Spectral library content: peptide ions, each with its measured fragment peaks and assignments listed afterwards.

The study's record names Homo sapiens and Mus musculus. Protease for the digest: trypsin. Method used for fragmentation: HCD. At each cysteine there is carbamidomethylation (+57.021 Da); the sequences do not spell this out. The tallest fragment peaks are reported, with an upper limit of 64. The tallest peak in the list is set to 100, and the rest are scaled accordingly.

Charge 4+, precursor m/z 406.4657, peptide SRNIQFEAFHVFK
110.071/25% "H immonium"
113.071/6%
120.081/100% "F immonium"
127.050/4%
129.066/5%
129.102/18% "y1-H2O"
130.086/15% "y1-NH3"
136.076/4%
145.061/7%
147.112/24% "y1"
157.133/8%
173.056/7%
173.092/5%
175.090/5%
191.117/16% "AF-CO internal"
199.180/10%
210.088/7%
213.627/7%
219.112/6% "AF internal"
222.140/26%
227.115/8% "b2-NH3"
231.112/12%
237.135/7% "HV internal"
244.140/9% "b2"
249.124/18% "FE-CO internal"
251.151/6%
259.107/4% "FE-H2O internal"
266.161/8%
277.119/7% "FE internal"
284.171/16%
285.135/5% "FH internal"
294.181/13% "y2"
304.096/5%
330.189/8% "a3"
356.170/10% "AFH internal"
358.183/56% "b3"
374.711/5% "y6++"
375.212/7%
384.204/7% "FHV internal"
393.250/7% "y3"
397.255/6%
421.748/4%
430.225/13% "y7-H2O++"
443.271/13% "a4"
455.242/6% "AFHV internal"
457.266/7%
467.205/5%
471.266/21% "b4"
485.210/4% "EAFH internal"
488.294/16%
510.340/7%
512.768/4% "y8++"
530.309/10% "y4"
540.248/4%
568.283/5% "y9-NH3++"
581.378/5%
584.283/4%
599.324/6% "b5"
677.380/11% "y5"
695.424/15%
696.419/5%
743.316/6%
748.414/19% "y6"
877.455/9% "y7"
Match confidence: 99%